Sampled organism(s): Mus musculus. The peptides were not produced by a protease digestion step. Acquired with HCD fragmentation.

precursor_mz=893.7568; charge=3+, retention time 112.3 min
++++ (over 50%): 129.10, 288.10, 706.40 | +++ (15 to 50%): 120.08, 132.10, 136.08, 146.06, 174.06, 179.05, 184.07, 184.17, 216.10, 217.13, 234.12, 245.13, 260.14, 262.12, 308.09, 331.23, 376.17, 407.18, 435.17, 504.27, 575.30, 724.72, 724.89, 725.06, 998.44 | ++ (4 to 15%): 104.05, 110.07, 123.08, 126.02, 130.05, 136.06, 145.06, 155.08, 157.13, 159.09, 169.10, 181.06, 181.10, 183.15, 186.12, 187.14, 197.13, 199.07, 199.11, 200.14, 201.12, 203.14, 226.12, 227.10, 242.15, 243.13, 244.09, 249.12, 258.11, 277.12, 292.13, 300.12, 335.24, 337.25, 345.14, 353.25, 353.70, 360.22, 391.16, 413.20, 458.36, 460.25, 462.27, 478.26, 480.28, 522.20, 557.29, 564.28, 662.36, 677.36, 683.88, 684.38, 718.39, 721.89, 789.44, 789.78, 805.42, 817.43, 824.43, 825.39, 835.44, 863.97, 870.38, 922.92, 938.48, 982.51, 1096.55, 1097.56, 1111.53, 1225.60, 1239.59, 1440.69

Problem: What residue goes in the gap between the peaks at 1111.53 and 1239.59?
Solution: Spacing 128.06 -> glutamine (Q), residue mass 128.06.

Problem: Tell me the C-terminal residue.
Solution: Leucine or isoleucine, L/I.

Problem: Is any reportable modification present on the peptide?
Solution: Yes. The peptide carries the following: acetylation on the N-terminus.

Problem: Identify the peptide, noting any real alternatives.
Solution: {"(ac)-MNFSGKYQLQSQENFEPFMKAI": "secure, 99%"}

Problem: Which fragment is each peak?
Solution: 132.10 [y1] | 203.14 [y2] | 331.23 [y3] | 462.27 [y4] | 706.40 [y6] | 353.70 [y6^2+] | 835.44 [y7] | 982.51 [y8] | 1096.55 [y9] | 1225.60 [y10] | 1440.69 [y12] | 174.06 [b1] | 288.10 [b2] | 435.17 [b3] | 522.20 [b4] | 870.38 [b7] | 998.44 [b8] | 1111.53 [b9] | 1239.59 [b10] | 922.92 [b15^2+] | 817.43 [y7-H2O] | 146.06 [a1] | 407.18 [a3] | 292.13 [int FSG] | 345.14 [int SQE] | 376.17 [int PFM] | 391.16 [int ENF] | 504.27 [int PFMK] | 575.30 [int PFMKA] | 104.05 [M immonium] | 120.08 [F immonium] | 136.08 [Y immonium] | 1097.56 [y9 13C]

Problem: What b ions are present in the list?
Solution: b1, b2, b3, b4, b7, b8, b9, b10 and b15.

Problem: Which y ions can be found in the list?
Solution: y1, y2, y3, y4, y6, y7, y8, y9, y10 and y12.

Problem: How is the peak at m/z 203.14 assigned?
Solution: m/z 203.14, ion y2, the last 2 residues (AI), charge 1+.